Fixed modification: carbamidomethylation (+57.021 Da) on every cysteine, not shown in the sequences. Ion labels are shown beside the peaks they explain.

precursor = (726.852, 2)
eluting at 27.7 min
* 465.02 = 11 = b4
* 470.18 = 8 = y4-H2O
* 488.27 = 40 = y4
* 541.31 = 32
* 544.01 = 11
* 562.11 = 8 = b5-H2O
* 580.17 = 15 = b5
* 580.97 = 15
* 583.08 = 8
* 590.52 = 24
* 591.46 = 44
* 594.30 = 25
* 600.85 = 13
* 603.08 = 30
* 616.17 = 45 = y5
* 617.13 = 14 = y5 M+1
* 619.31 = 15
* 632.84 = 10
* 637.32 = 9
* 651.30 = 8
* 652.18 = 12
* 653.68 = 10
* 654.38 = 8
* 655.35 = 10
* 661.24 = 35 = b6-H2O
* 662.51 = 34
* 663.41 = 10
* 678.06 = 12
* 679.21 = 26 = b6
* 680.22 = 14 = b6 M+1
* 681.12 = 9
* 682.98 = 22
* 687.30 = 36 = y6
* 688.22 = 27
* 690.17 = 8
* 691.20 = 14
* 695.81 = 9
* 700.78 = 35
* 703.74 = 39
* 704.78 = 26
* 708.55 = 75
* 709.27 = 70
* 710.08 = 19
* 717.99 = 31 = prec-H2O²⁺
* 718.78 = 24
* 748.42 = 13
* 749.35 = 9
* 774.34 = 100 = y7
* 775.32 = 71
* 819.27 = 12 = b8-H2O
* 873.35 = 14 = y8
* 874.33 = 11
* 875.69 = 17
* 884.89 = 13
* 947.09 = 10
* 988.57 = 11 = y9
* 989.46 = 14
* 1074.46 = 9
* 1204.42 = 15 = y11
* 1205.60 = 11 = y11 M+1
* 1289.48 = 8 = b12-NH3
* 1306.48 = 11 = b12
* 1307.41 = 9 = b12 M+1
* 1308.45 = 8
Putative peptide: FTSEDVSAQNQVK (high)
Mods: none
Chemical formula: C61H97N17O24
Calculated mass: 1451.6892 Da
Share of listed intensity explained: 35%
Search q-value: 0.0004
Neutral mass: 1451.689 Da
Residues whose order the peaks leave open: F1-T2, S3-E4, N10-V12

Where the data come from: Cleavage enzyme: trypsin. Fragmented by CID. Expect fragment mass errors of up to 0.5 m/z.